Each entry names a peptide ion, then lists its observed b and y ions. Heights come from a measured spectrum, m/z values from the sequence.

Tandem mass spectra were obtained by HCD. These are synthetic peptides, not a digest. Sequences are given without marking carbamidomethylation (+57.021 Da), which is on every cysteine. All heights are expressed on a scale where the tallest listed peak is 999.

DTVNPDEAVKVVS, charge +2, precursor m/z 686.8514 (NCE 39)
106.050|94 <y1>
205.118|219 <y2>
217.082|999 <b2>
304.187|15 <y3>
316.150|123 <b3>
430.193|87 <b4>
432.282|393 <y4>
472.258|72 <y9 2+>
531.350|68 <y5>
602.387|39 <y6>
629.338|35 <y12 2+>
731.430|44 <y7>
771.316|15 <b7>
842.353|60 <b8>
846.457|41 <y8>
941.421|41 <b9>
943.509|98 <y9>
1057.552|19 <y10>
1168.584|35 <b11>

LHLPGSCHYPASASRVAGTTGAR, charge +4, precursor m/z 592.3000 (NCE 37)
175.119|78 <y1>
251.150|490 <b2>
364.234|241 <b3>
434.569|23 <y14 3+>
451.719|31 <b8 2+>
488.270|13 <y10 2+>
523.789|13 <y11 2+>
534.610|19 <y16 3+>
562.294|22 <y6>
567.305|67 <y12 2+>
587.953|17 <y17 3+>
602.823|70 <y13 2+>
616.964|19 <y18 3+>
617.295|17 <b11 2+>
633.331|39 <y7>
635.971|29 <y19 3+>
651.350|999 <y14 2+>
668.322|375 <y20 3+>
706.017|53 <y21 3+>
732.400|27 <y8>
732.881|218 <y15 2+>
765.371|39 <b7>
801.411|116 <y16 2+>
881.426|20 <y17 2+>
902.430|16 <b8>
924.942|18 <y18 2+>
953.453|56 <y19 2+>
1001.979|16 <y20 2+>

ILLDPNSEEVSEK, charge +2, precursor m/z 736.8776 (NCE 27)
147.113|24 <y1>
227.175|999 <b2>
276.155|11 <y2>
340.259|103 <b3>
363.187|80 <y3>
455.286|248 <b4>
461.212|3 <y8 2+>
462.256|42 <y4>
509.738|535 <y9 2+>
552.339|4 <b5>
567.251|94 <y10 2+>
591.298|33 <y5>
623.794|53 <y11 2+>
666.382|4 <b6>
680.336|58 <y12 2+>
720.341|22 <y6>
753.414|3 <b7>
807.373|37 <y7>
882.457|4 <b8>
921.416|36 <y8>
1011.499|6 <b9>
1018.469|686 <y9>
1110.568|7 <b10>
1133.496|319 <y10>
1197.600|1 <b11>
1246.580|348 <y11>
1326.642|2 <b12>
1359.664|24 <y12>

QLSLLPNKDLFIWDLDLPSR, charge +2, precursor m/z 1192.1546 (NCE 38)
175.119|128 <y1>
242.150|450 <b2>
329.182|291 <b3>
359.204|240 <y3>
442.266|123 <b4>
472.288|999 <y4>
555.350|15 <b5>
587.315|62 <y5>
700.399|405 <y6>
815.426|106 <y7>
1001.505|206 <y8>
1114.589|134 <y9>
1261.658|154 <y10>
1374.742|188 <y11>
1489.769|75 <y12>
1617.864|17 <y13>
1828.959|123 <y15>

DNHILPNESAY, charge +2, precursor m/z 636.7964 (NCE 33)
182.081|999 <y1>
253.118|267 <y2>
340.150|39 <y3>
345.682|36 <b6 2+>
367.136|552 <b3>
402.704|40 <b7 2+>
467.225|132 <b8 2+>
469.193|14 <y4>
480.220|691 <b4>
510.741|19 <b9 2+>
593.304|927 <b5>
680.289|109 <y6>
690.357|36 <b6>
804.400|109 <b7>
933.442|66 <b8>
1020.474|38 <b9>
1091.512|34 <b10>

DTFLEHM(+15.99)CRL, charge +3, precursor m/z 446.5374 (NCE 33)
132.102|293 <y1>
217.082|497 <b2>
288.203|73 <y2>
298.138|32 <y4 2+>
364.150|11 <b3>
366.668|892 <y5 2+>
431.189|527 <y6 2+>
448.234|306 <y3>
487.731|999 <y7 2+>
561.265|667 <y8 2+>
595.269|337 <y4>
611.789|42 <y9 2+>
732.328|291 <y5>
861.371|255 <y6>
974.455|30 <y7>

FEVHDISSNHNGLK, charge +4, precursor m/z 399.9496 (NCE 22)
147.113|143 <y1>
257.126|107 <b4 2+>
260.197|13 <y2>
277.118|193 <b2>
284.664|88 <y5 2+>
314.640|145 <b5 2+>
317.218|66 <y3>
341.685|42 <y6 2+>
371.182|12 <b6 2+>
376.187|17 <b3>
385.201|99 <y7 2+>
389.512|41 <b10 3+>
407.871|458 <y11 3+>
427.527|59 <b11 3+>
428.717|447 <y8 2+>
431.261|152 <y4>
440.893|999 <y12 3+>
446.534|103 <b12 3+>
483.908|792 <y13 3+>
485.259|151 <y9 2+>
513.246|23 <b4>
515.235|6 <b9 2+>
542.773|345 <y10 2+>
568.320|65 <y5>
583.765|10 <b10 2+>
611.302|252 <y11 2+>
628.273|92 <b5>
669.297|113 <b12 2+>
682.363|41 <y6>
741.357|19 <b6>
769.395|30 <y7>
828.389|10 <b7>
856.427|68 <y8>
915.421|9 <b8>

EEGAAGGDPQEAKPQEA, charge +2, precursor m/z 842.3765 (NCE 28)
259.092|90 <b2>
316.114|149 <b3>
387.151|182 <b4>
458.188|142 <b5>
499.251|91 <y9 2+>
572.231|44 <b7>
643.341|237 <y6>
649.305|58 <y13 2+>
687.258|279 <b8>
713.334|93 <y15 2+>
772.384|148 <y7>
797.853|124 <b16 2+>
912.369|47 <b10>
997.495|999 <y9>
1041.412|102 <b11>
1112.522|112 <y10>
1169.543|229 <y11>
1226.565|559 <y12>
1297.602|241 <y13>
1425.661|48 <y15>

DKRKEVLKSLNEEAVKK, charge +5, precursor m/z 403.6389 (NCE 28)
147.113|163 <y1>
187.642|33 <y3 2+>
223.160|145 <y4 2+>
275.208|193 <y2>
287.682|29 <y5 2+>
329.188|26 <b5 2+>
333.210|36 <b8 3+>
339.857|44 <y9 3+>
362.221|63 <b9 3+>
374.276|149 <y3>
378.722|54 <b6 2+>
399.915|33 <b10 3+>
400.230|999 <b3>
409.224|188 <y7 2+>
420.250|46 <y11 3+>
435.264|116 <b7 2+>
445.313|165 <y4>
465.766|75 <y8 2+>
480.944|157 <b12 3+>
499.311|175 <b8 2+>
509.282|121 <y9 2+>
523.958|99 <b13 3+>
542.827|40 <b9 2+>
574.356|58 <y5>
656.391|45 <b11 2+>
703.398|43 <y6>
720.912|69 <b12 2+>
817.441|30 <y7>
869.520|32 <b7>

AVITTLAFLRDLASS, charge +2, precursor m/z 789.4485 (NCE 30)
106.050|84 <y1>
171.113|807 <b2>
193.082|549 <y2>
264.119|107 <y3>
284.197|547 <b3>
377.203|11 <y4>
385.245|330 <b4>
486.292|197 <b5>
492.230|8 <y5>
543.837|29 <b10 2+>
597.330|6 <y11 2+>
599.376|124 <b6>
601.351|108 <b11 2+>
648.331|376 <y6>
657.893|7 <b12 2+>
670.413|95 <b7>
704.396|20 <y13 2+>
761.415|337 <y7>
817.482|56 <b8>
908.484|635 <y8>
930.566|25 <b9>
979.521|999 <y9>
1086.667|88 <b10>
1092.605|448 <y10>
1193.652|359 <y11>
1201.694|239 <b11>
1294.700|418 <y12>
1314.778|169 <b12>
1385.815|200 <b13>
1407.784|103 <y13>

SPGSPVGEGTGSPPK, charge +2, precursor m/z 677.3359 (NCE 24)
147.113|5 <y1>
185.092|109 <b2>
242.114|111 <b3>
244.166|42 <y2>
329.146|738 <b4>
341.218|320 <y3>
426.198|26 <b5>
428.250|25 <y4>
485.272|23 <y5>
513.267|356 <y11 2+>
525.267|122 <b6>
556.783|88 <y12 2+>
582.288|14 <b7>
585.293|72 <y13 2+>
586.320|17 <y6>
633.820|267 <y14 2+>
643.341|110 <y7>
711.331|46 <b8>
768.352|6 <b9>
772.384|38 <y8>
829.405|241 <y9>
869.400|25 <b10>
926.421|10 <b11>
928.473|56 <y10>
1013.453|131 <b12>
1025.526|999 <y11>
1110.506|13 <b13>
1112.558|61 <y12>
1169.580|143 <y13>
1266.632|8 <y14>

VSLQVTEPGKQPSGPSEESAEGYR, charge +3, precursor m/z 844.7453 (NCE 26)
175.119|26 <y1>
187.108|51 <b2>
300.192|19 <b3>
338.182|7 <y2>
395.204|48 <y3>
428.250|259 <b4>
524.246|19 <y4>
527.319|108 <b5>
562.746|82 <y10 2+>
584.322|22 <b11 2+>
591.257|41 <y11 2+>
628.366|31 <b6>
634.773|18 <y12 2+>
676.364|8 <b13 2+>
682.315|69 <y6>
683.299|216 <y13 2+>
747.329|30 <y14 2+>
757.409|65 <b7>
811.358|82 <y7>
811.376|82 <y15 2+>
839.887|59 <y16 2+>
888.413|999 <y17 2+>
940.401|34 <y8>
952.935|91 <y18 2+>
1003.458|444 <y19 2+>
1027.433|38 <y9>
1039.578|12 <b10>
1052.993|270 <y20 2+>
1117.022|75 <y21 2+>
1124.485|67 <y10>
1167.637|59 <b11>
1173.564|17 <y22 2+>
1181.507|62 <y11>
1217.080|22 <y23 2+>
1268.539|46 <y12>
1351.722|11 <b13>
1365.592|230 <y13>
1493.650|29 <y14>

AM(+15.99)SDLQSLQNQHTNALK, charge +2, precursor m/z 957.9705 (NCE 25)
147.113|96 <y1>
219.080|240 <b2>
260.197|179 <y2>
306.112|57 <b3>
331.234|195 <y3>
421.139|392 <b4>
445.277|244 <y4>
534.223|372 <b5>
546.325|366 <y5>
662.281|406 <b6>
683.383|391 <y6>
685.312|57 <b12 2+>
691.363|73 <y12 2+>
747.905|423 <y13 2+>
749.313|149 <b7>
792.857|26 <b14 2+>
805.418|128 <y14 2+>
811.442|187 <y7>
828.376|220 <b15 2+>
848.934|493 <y15 2+>
862.398|201 <b8>
884.918|222 <b16 2+>
922.452|72 <y16 2+>
925.485|638 <y8>
990.456|147 <b9>
1053.544|642 <y9>
1104.499|43 <b10>
1166.628|368 <y10>
1232.558|97 <b11>
1253.660|999 <y11>
1369.616|101 <b12>
1381.718|405 <y12>
1470.664|76 <b13>
1494.802|168 <y13>
1584.707|52 <b14>
1609.829|20 <y14>
1655.744|62 <b15>
1696.861|101 <y15>
1768.828|37 <b16>

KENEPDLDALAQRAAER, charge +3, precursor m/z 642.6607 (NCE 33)
175.119|202 <y1>
258.145|52 <b2>
304.162|11 <y2>
365.701|5 <y6 2+>
372.188|22 <b3>
375.199|15 <y3>
401.220|16 <y7 2+>
446.236|37 <y4>
457.762|17 <y8 2+>
471.214|4 <b8 2+>
493.281|591 <y9 2+>
501.230|64 <b4>
506.733|4 <b9 2+>
550.794|52 <y10 2+>
602.337|6 <y5>
607.336|382 <y11 2+>
664.849|82 <y12 2+>
713.376|999 <y13 2+>
740.873|3 <b13 2+>
777.897|115 <y14 2+>
801.433|6 <y7>
826.394|64 <b7>
834.919|421 <y15 2+>
876.432|20 <b16 2+>
899.440|321 <y16 2+>
941.421|25 <b8>
985.554|12 <y9>
1012.458|14 <b9>